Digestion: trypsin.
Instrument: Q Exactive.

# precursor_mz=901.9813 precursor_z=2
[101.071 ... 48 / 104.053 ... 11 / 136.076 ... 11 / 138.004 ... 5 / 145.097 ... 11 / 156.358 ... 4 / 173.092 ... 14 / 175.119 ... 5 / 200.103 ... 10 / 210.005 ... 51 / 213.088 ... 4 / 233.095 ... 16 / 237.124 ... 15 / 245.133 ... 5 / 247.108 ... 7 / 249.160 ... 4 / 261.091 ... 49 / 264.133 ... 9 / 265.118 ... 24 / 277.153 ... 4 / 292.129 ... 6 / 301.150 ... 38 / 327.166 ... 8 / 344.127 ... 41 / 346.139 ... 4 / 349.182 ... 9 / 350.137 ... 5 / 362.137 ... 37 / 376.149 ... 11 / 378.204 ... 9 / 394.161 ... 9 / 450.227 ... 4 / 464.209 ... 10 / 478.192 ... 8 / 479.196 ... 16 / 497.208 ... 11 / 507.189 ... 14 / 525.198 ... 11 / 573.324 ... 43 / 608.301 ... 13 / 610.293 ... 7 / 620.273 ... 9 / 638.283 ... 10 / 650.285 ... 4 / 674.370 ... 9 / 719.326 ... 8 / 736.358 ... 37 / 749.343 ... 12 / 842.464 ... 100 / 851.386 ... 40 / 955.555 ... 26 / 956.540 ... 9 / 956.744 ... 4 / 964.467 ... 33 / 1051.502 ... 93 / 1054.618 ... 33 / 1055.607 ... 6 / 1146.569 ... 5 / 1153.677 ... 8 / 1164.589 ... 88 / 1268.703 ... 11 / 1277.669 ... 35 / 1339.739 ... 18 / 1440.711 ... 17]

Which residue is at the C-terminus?
Lysine, K.

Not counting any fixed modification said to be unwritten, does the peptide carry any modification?
No reportable modification.

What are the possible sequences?
TAQYADVVLPATPSLEK [0.99]

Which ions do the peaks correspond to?
y(8): 842.464
imm(Q): 101.071
y(5): 573.324
b(3): 301.150
y(10): 1054.618
y(9): 955.555
y(13): 1339.739
b(2): 173.092
b(7): 749.343
imm(Y): 136.076
a(2): 145.097
y(12): 1268.703
b(4): 464.209
y(6): 674.370
internal-QYAD: 478.192
y(11): 1153.677
internal-YAD: 350.137
b(6): 650.285

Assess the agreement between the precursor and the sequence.
The expected m/z is 901.9804, making the error +1.0 ppm.

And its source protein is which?
Putative formate dehydrogenase YrhE (yrhE, Q795Y4), residues 691 to 707.